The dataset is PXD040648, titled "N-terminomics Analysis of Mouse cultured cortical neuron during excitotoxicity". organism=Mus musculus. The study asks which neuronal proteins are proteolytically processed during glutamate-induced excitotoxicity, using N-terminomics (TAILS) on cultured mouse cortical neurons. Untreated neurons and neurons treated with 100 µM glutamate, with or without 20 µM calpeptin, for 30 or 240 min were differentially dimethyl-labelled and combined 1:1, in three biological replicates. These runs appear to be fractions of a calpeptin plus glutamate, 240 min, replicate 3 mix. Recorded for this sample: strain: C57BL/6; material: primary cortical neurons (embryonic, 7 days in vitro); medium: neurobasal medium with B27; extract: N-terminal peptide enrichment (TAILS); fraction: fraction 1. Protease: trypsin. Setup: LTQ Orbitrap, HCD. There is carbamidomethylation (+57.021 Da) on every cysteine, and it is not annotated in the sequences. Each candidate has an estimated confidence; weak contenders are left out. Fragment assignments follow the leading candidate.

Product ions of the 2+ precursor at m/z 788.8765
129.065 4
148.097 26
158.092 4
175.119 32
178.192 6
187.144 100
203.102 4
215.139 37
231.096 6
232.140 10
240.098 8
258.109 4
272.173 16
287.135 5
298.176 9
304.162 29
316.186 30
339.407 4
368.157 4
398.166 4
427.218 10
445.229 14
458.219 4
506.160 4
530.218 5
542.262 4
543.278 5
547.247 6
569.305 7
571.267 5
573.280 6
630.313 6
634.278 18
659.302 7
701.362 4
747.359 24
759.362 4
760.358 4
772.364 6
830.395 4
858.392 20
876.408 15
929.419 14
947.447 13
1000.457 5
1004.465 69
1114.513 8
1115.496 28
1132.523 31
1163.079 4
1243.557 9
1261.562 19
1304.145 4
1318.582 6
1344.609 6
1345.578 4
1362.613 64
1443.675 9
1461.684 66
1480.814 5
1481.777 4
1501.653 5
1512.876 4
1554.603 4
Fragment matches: 187.144 is a2+ | 1004.465 is y9+ | 1461.684 is y13+ | 1362.613 is y12+ | 215.139 is b2+ | 175.119 is y1+ | 1132.523 is y10+ | 316.186 is b3+ | 304.162 is y2+ | 1115.496 is y10-NH3+ | 747.359 is y6+ | 858.392 is y7-H2O+ | 1261.562 is y11+ | 634.278 is y5+ | 876.408 is y7+ | 445.229 is b4+ | 947.447 is y8+ | 427.218 is b4-H2O+ | 1243.557 is y11-H2O+ | 1443.675 is y13-H2O+ | 298.176 is b3-H2O+ | 240.098 is int EQ-H2O | 1114.513 is y10-H2O+ | 547.247 is y4+ | 630.313 is b6+ | 573.280 is b5+ | 231.096 is int TE | 1344.609 is y12-H2O+ | 287.135 is y2-NH3+ | 530.218 is y4-NH3+ | 158.092 is y1-NH3+ | 1345.578 is y12-NH3+ | 258.109 is int EQ | 129.065 is int GA | 830.395 is b8+ | 203.102 is int TE-CO
Leading candidate: [+28.0313]-SVTEQGAELSNEER, probability 0.90
Mods: dimethylation on the N-terminus
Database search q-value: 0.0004
Measured neutral mass: 1575.738 Da
Order taken from the database: N11-E12